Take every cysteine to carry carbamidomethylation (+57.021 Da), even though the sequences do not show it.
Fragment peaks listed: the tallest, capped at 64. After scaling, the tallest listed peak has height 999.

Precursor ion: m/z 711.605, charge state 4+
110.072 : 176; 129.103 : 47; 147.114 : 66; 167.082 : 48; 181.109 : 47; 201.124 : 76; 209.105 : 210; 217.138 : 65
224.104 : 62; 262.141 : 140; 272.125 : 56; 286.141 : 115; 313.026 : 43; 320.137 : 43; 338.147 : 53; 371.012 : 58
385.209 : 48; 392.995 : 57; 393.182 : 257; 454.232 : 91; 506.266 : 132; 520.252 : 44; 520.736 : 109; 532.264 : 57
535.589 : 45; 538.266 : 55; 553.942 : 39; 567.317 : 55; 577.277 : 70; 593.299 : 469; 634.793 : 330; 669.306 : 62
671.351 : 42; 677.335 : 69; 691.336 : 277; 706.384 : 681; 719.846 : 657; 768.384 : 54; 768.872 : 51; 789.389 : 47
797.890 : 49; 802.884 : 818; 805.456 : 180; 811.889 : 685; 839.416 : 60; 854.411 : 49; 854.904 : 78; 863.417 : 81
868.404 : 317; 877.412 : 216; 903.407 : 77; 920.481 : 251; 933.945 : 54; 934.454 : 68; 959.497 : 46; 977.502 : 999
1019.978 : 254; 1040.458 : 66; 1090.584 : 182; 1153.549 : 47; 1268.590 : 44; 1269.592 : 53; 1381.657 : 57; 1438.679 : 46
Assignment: HAESIMSFHIDLGPSMLGDVLSIMDK
Est. probability: 0.99
Modifications: none | Elemental formula: C124H199N31O39S3 | Calculated mass: 2842.3704 Da | Cleavages seen: 22 of 25 | Stretches of unproven order: S4-I5, S7-F8, P14-S15
Assignments: 147.114: y1 | 262.141: y2 | 393.182: y3 | 506.266: y4 | 593.299: y5 | 706.384: y6 | 805.456: y7 | 920.481: y8 | 977.502: y9 | 1090.584: y10 | 677.335: y25^4 | 209.105: b2 | 338.147: b3 | 538.266: b5 | 669.306: b6 | 903.407: b8 | 1040.458: b9 | 520.736: b9^2 | 1153.549: b10 | 577.277: b10^2 | 1268.590: b11 | 634.793: b11^2 | 1381.657: b12 | 691.336: b12^2 | 1438.679: b13 | 719.846: b13^2 | 811.889: b15^2 | 877.412: b16^2 | 933.945: b17^2 | 1019.978: b19^2 | 129.103: y1-H2O | 959.497: y9-H2O | 320.137: b3-H2O | 520.252: b5-H2O | 802.884: b15-H2O^2 | 868.404: b16-H2O^2 | 181.109: a2 | 201.124: SI internal | 272.125: GDV internal | 286.141: DLG internal | 385.209: LGDV internal | 110.072: Imm-H | 934.454: b17^2+i | 1269.592: b11+i

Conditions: Sample source (organism): Homo sapiens. The protein sample was treated with trypsin for digestion. Fragmentation | HCD.